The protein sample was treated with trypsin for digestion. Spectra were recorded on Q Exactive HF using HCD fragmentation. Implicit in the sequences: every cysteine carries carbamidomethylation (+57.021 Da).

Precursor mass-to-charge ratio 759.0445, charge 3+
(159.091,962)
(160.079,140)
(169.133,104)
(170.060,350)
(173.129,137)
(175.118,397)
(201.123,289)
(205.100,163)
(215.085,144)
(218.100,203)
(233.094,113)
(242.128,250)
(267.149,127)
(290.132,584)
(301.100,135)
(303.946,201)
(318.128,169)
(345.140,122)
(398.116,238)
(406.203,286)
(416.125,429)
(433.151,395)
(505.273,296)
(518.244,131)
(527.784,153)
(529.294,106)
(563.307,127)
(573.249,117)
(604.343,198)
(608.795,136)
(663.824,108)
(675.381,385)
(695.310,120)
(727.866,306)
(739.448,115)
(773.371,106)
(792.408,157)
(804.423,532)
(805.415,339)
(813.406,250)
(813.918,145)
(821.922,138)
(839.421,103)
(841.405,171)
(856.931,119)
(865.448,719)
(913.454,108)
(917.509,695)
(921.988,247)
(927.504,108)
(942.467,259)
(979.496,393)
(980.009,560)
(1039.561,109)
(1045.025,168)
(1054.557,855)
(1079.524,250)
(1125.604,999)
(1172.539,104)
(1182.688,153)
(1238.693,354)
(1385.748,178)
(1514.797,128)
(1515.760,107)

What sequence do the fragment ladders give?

Precursor: m/z 759.0445; charge: 3+; neutral mass: 2274.112 Da.

y ladder, read from the C-terminal end, beginning with water plus a proton (19.018):
y1 175.118: +156.100 = R
y(n) 406.203: +231.085 = a gap that fits A + C(+57.02) (order open)
y(n) 505.273: +99.070 = V
y(n) 604.343: +99.070 = V
y(n) 675.381: +71.038 = A
y(n) 804.423: +129.042 = E
y(n) 917.509: +113.086 = L/I
y(n) 1054.557: +137.048 = H
y(n) 1125.604: +71.047 = A
y(n) 1238.693: +113.089 = L/I
y(n) 1385.748: +147.055 = F
y(n) 1514.797: +129.049 = E
Gap from the last y ion to MH+: 760.32 = a stretch that the mass alone does not identify

We read the b series from the N-terminus, starting from a proton (1.007):
b2 318.128: +317.121 = a gap that fits M + W (order open)
b3 433.151: +115.023 = D

Given the precursor mass, the b ion at 433.151 and the y ion at 1514.797 break bonds that are 328.18 apart: a stretch that the mass alone does not identify

So far the sequence reads <gap 317.121>D<gap 328.18>EFLAHLEAVV<gap 231.085>R, with masses in place of the unread parts. Read L as L or I.

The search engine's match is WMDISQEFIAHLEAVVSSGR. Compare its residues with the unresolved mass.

317.121 Da is WM, whose residues add up to 317.120.
328.18 Da is ISQ, whose residues add up to 328.175.
231.085 Da is SSG, whose residues add up to 231.086.
Whole peptide: calculated 2274.110 Da, measured 2274.112.

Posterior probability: 0.99
Peaks accounted for:
y1	175.118
y4	406.203
y5	505.273
y6	604.343
y7	675.381
y8	804.423
y9	917.509
y10	1054.557
y10++	527.784
y11	1125.604
y11++	563.307
y12	1238.693
y13	1385.748
y14	1514.797
y15++	821.922
y16++	865.448
y17++	921.988
y18++	979.496
y19++	1045.025
b2	318.128
b3	433.151
y15-NH3++	813.406
y16-NH3++	856.931
a2	290.132
IS-CO internal	173.129
IS internal	201.123
SQE internal	345.140
immonium W	159.091